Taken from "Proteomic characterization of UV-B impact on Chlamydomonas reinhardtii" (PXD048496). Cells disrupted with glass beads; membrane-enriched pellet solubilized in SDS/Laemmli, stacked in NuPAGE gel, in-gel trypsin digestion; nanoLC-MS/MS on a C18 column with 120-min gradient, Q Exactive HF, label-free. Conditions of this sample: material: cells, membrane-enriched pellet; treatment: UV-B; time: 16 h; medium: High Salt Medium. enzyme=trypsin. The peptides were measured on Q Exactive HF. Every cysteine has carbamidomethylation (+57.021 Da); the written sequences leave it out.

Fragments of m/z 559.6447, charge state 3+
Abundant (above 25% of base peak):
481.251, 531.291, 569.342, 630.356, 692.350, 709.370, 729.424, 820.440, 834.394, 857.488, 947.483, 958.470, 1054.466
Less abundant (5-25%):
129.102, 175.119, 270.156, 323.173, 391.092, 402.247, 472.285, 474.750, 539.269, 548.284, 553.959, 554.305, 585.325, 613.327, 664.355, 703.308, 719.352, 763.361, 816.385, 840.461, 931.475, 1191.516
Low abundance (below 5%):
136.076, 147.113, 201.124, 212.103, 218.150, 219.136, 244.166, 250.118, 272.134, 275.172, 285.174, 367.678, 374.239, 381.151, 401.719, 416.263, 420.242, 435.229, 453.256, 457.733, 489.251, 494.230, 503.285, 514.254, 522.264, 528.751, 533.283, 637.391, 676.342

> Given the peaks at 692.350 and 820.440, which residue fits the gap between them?
The match is lysine (K): gap 128.090, residue mass 128.095.

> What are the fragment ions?
175.12 is y1, 212.10 is int(PN), 270.16 is b2, 272.13 is y2-NH3, 401.72 is b7-H2O++, 402.25 is y3, 420.24 is y7-H2O++, 453.26 is a4, 474.75 is b8++, 481.25 is b4, 531.29 is y4, 613.33 is y5-NH3, 630.36 is y5, 664.36 is a6, 692.35 is b6, 729.42 is y6, 820.44 is b7, 840.46 is y7-NH3, 857.49 is y7, 931.48 is b8-NH3

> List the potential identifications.
[+42.0106]-ARPNPNKQVVELNR
How sure: 0.99
Could also be: none
Likely co-fragmented peptide: LM[+15.9949]EVHGDYSEEVGAK/3 at m/z 560.59, with 147.11 is y1, 218.15 is y2, 275.17 is y3, 374.24 is y4, 503.29 is y5, 719.35 is y7, 1054.47 is y10